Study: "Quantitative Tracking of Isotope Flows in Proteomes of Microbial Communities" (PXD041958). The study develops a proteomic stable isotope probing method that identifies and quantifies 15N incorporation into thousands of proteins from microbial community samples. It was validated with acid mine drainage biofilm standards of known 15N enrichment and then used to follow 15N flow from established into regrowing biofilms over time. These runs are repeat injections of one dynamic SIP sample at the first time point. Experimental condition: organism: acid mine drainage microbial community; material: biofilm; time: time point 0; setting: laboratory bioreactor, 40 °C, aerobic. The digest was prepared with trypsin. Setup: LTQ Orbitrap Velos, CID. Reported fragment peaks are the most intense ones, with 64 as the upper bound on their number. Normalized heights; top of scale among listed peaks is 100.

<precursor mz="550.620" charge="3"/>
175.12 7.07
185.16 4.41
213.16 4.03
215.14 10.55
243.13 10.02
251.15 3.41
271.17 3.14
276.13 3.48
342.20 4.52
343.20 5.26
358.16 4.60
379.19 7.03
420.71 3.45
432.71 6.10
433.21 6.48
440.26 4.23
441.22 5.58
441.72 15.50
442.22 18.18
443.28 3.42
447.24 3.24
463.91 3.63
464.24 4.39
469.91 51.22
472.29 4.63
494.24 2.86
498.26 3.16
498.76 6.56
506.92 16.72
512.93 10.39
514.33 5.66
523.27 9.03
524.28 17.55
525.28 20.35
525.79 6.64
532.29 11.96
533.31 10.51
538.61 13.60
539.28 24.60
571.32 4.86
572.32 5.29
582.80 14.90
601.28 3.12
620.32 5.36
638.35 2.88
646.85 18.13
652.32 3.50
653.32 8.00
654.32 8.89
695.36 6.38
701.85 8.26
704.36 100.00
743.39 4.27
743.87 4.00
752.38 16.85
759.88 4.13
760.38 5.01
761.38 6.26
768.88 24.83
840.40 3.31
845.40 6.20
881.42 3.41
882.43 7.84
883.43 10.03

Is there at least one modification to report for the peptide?
Yes, record deamidation on Q2 and deamidation on N5.

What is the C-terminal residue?
K = lysine.

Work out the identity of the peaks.
y13++ at 704.36; y13+++ at 469.91; y14++ at 768.88; y12++ at 646.85; b14++ at 752.38; y11++ at 582.80; a2+ at 215.14; y14+++ at 512.93; b2+ at 243.13; b13++ at 701.85; b6++ at 379.19; y13-H2O++ at 695.36; b12++ at 620.32; y14-NH3++ at 760.38; b3+ at 358.16; y14-H2O++ at 759.88; b14-NH3++ at 743.87; y9++ at 447.24; b5+ at 601.28; y6+ at 638.35

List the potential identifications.
1) IQ[Deamidated]DKN[Deamidated]RPSAAGVYTK 0.99